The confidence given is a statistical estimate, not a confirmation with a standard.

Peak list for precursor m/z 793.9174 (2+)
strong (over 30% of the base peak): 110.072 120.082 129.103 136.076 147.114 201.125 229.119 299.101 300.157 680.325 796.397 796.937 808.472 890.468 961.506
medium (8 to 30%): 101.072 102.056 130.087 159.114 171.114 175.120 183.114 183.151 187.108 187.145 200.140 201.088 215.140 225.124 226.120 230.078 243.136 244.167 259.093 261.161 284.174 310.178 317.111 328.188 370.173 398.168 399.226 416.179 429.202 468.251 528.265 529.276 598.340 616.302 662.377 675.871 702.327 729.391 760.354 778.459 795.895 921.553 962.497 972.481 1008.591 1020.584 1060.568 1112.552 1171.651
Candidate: N(+0.98)GGSVYSIPIGGSIHK
Estimated confidence: 95%
Modifications: deamidation on N1 | Formula: C70H111N19O23 | Calculated monoisotopic mass: 1585.8100 Da | Precursor error: +6.4 ppm | Bond coverage: 9 of 15 | Precursor neutral mass: 1585.820 Da | Order taken from the database: N1-G3, P9-I10, G11-I14
Fragment annotation:
147.11  y1
284.17  y2
598.34  y6
808.47  y8
921.55  y9
1008.59  y10
1171.65  y11
230.08  b3
317.11  b4
416.18  b5
129.10  y1-H2O
130.09  y1-NH3
299.10  b4-H2O
398.17  b5-H2O
972.48  b10-NH3
110.07  immonium H
136.08  immonium Y

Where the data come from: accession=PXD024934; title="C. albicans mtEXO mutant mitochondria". The material is from Candida albicans. Digestion was done with trypsin. Data were collected with HCD fragmentation on LTQ Orbitrap Elite.